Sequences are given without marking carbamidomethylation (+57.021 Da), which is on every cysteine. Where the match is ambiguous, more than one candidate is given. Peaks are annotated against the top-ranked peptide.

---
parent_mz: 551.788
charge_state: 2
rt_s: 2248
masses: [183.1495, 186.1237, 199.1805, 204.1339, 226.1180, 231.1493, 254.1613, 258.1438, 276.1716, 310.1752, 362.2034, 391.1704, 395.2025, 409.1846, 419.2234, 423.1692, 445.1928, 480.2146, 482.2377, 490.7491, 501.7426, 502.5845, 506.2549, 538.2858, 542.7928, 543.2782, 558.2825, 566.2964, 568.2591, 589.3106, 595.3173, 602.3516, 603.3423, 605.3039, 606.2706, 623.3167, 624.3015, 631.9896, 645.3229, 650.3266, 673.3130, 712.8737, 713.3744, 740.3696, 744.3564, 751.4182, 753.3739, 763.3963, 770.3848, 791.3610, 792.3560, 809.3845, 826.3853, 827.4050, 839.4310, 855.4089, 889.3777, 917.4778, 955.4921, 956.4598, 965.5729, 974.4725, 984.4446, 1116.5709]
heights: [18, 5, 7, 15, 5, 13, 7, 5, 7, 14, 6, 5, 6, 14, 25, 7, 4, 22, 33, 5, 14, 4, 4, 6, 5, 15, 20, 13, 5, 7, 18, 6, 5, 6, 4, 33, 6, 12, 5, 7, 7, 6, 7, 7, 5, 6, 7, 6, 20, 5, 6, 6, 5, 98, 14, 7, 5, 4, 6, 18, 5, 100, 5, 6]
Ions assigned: 204.1339 y2 +GK | 362.2034 y4 +GT | 419.2234 y5 +G | 566.2964 y6 +F | 623.3167 y7 +G | 770.3848 y8 +F | 827.4050 y9 +G | 974.4725 y10 +F | 276.1716 b2 +KF | 956.4598 b10 | 186.1237 y2-H2O | 605.3039 y7-H2O | 809.3845 y9-H2O | 543.2782 parent-NH3(2+) | 409.1846 internal FGFG
Proposed sequence: KFGFGFGGTGK
Confidence in the match: 99%
Other candidates: -
Formula: C53H75N13O13
Monoisotopic mass: 1101.5607 Da
Intensity explained: 49%
Cleavages seen: 9 of 10
Protein match: ATP-dependent RNA helicase DDX1 (DDX1, Q92499)
Order not fixed by the main ion series: G8-T9

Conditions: The sample was prepared from Homo sapiens. Sample details: run type: fraction series; material: cell lysate tryptic digest; method: 2D SCX-RP UHPLC-MS/MS, short gradients; fraction: SCX 500 mM salt step. Precursor fragmentation: HCD.